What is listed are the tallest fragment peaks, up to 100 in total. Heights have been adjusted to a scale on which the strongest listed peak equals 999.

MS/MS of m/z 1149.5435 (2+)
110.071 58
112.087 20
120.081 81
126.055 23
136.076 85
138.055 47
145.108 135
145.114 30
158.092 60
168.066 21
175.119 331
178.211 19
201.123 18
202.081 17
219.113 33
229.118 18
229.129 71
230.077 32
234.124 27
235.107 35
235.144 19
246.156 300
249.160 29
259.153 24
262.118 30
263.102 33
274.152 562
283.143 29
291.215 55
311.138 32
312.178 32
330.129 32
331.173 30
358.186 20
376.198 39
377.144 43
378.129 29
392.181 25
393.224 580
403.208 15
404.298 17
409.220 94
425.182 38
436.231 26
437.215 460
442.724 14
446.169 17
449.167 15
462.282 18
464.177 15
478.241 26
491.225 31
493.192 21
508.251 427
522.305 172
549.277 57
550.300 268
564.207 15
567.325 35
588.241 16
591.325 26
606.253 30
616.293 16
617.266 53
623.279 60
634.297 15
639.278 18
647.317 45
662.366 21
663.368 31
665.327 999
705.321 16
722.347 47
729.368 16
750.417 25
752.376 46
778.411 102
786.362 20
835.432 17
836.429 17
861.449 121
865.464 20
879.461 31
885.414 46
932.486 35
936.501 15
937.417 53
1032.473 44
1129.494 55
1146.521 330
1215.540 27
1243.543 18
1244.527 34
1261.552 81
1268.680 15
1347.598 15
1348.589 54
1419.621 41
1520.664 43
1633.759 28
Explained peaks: 112.087 R-NH3 immonium | 120.081 F immonium | 136.076 Y immonium | 145.108 cleaved tag | 158.092 y(1)-NH3 | 175.119 y(1) | 201.123 LD-CO internal | 202.081 N[Deamidated]N-CO internal | 219.113 FA internal | 229.118 LD internal | 229.129 y(2)-NH3 | 230.077 N[Deamidated]N internal | 234.124 NF-CO internal | 235.107 DF-CO internal | 246.156 y(2) | 262.118 NF internal | 263.102 DF internal | 274.152 b(1) | 283.143 FY-CO internal | 311.138 FY internal | 330.129 VDD internal | 376.198 y(3)-NH3 | 377.144 N[Deamidated]NF internal | 378.129 DDF internal | 392.181 YLD internal | 393.224 y(3) | 409.220 a(2) | 425.182 NFY internal | 437.215 b(2) | 449.167 DDFA internal | 464.177 SN[Deamidated]NF internal | 491.225 y(4)-NH3 | 493.192 YVDD internal | 508.251 y(4) | 522.305 a(3) | 550.300 b(3) | 606.253 y(5)-NH3 | 623.279 y(5) | 647.317 b(4)-H2O | 665.327 b(4) | 705.321 y(6)-NH3 | 722.347 y(6) | 750.417 a(5) | 778.411 b(5) | 861.449 b(6)-H2O | 879.461 b(6) | 885.414 y(7) | 932.486 b(7)-H2O | 1032.473 y(8) | 1129.494 y(9)-NH3 | 1146.521 y(9) | 1243.543 y(10)-H2O | 1244.527 y(10)-NH3 | 1261.552 y(10) | 1348.589 y(11) | 1419.621 y(12) | 1520.664 y(13) | 1633.759 y(14)
Matches: {"[iTRAQ4plex]-EYLDLTASN[Deamidated]NFYVDDFAR": "99%"}
PTMs: an iTRAQ 4-plex tag on the N-terminus and deamidation on N9
Calculated monoisotopic mass: 2297.0610 Da
Precursor error: +5.0 ppm
Matched intensity: 85%
Cleavages seen: 17 of 17
Protein match: UDP-glucose:glycoprotein glucosyltransferase 1 (Uggt1, Q6P5E4)
Species: Mus musculus
Measured neutral mass: 2297.072 Da
Order taken from the database: none

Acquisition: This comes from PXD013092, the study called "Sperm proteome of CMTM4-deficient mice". Sample origin: Mus musculus. The sample: material: sperm; itraq mix: Cmtm4 knockout and wild type. The digestion used trypsin. Analysis was carried out on Q Exactive.